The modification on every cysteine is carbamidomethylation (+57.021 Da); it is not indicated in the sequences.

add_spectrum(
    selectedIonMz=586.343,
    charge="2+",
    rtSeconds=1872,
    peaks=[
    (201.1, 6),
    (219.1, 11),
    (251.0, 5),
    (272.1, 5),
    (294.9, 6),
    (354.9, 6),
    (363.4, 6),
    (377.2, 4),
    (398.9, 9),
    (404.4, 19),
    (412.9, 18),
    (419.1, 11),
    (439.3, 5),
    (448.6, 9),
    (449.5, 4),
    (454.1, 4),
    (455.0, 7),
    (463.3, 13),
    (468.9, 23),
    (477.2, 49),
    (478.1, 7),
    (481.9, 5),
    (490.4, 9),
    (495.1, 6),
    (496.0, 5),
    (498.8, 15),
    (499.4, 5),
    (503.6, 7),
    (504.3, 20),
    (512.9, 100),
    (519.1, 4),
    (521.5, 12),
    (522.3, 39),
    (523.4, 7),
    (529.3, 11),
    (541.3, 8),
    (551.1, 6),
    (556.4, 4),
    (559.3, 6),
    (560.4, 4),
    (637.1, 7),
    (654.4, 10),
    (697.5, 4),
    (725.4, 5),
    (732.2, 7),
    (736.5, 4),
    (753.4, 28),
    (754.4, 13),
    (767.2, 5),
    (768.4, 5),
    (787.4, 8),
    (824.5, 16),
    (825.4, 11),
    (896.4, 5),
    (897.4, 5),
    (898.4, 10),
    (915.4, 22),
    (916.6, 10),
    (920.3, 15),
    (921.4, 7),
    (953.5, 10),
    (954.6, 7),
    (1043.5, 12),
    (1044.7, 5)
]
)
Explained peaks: 219.1 is y2, 419.1 is y4, 787.4 is y7, 915.4 is y8, 1043.5 is y9, 522.3 is y9(2+), 541.3 is b4, 654.4 is b5, 753.4 is b6, 824.5 is b7, 412.9 is b7(2+), 953.5 is b8, 477.2 is b8(2+), 512.9 is b9(2+), 898.4 is y8-17, 725.4 is a6, 754.4 is b6 13C, 825.4 is b7 13C, 954.6 is b8 13C
Candidate: KKQRLVAEAE (near certain, 99%)
Explained intensity: 53%
Backbone bonds with an ion: 9 of 9
Species: Schizosaccharomyces pombe
Neutral mass: 1170.671 Da

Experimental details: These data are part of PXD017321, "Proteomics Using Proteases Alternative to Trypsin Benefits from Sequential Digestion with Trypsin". The sample originates from Schizosaccharomyces pombe OY26. The instrument was LTQ Orbitrap Elite, and the fragmentation method was CID. The fragment scans are low resolution (about ±0.5 m/z).